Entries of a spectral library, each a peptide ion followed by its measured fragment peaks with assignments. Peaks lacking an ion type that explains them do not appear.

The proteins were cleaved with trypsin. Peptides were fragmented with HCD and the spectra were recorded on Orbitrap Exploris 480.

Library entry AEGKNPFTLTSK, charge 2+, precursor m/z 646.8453
120.080 32 Imm-F
129.102 100 y1-18
130.086 12 y1-17
147.112 30 y1
173.091 27 a2
186.123 59 GK internal
201.086 20 b2
215.138 10 TL internal
216.133 7 y2-18
234.144 27 y2
300.165 9 GKN internal
335.192 17 y3
346.174 9 PFT internal
448.277 8 y4
482.230 7 b5-18
483.218 8 b5-17
500.244 19 b5
546.803 7 y10^2+
549.321 12 y5
611.322 6 y11^2+
793.442 67 y7
907.483 33 y8
1092.599 13 y10
Certainty: near certain

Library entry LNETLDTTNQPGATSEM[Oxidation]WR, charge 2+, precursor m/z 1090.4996
175.118 16 y1
228.133 21 b2
244.091 11 NE internal
327.127 10 NET-18 internal
340.147 5 b3-17
345.138 8 NET internal
357.174 13 b3
361.195 5 y2
440.211 18 b4-18
441.198 10 b4-17
458.223 13 b4
553.293 5 b5-18
724.302 9 y5
761.351 6 y6-64
825.344 10 y6
870.411 5 b8-18
953.410 9 y8
986.462 62 y9-64
1050.460 100 y9
1114.514 12 y10-64
1130.527 6 b10
1161.485 6 y10-17
1178.517 15 y10
1228.562 12 y11-64
1292.558 15 y11
1329.608 14 y12-64
1393.604 15 y12
1430.657 10 y13-64
1494.653 11 y13
1495.650 11 y13 iso1
1545.672 15 y14-64
1609.675 17 y14
1722.752 6 y15
Certainty: near certain

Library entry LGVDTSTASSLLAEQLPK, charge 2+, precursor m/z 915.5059
129.101 100 y1-18
143.117 46 a2
147.111 43 y1
171.111 74 b2
244.164 81 y2
385.204 33 b4
685.388 31 y6
798.473 25 y7
998.584 26 y9
1085.614 58 y10
1156.663 43 y11
1216.636 59 b13
1257.708 53 y12
1344.729 47 y13
1560.798 26 y15
Certainty: very likely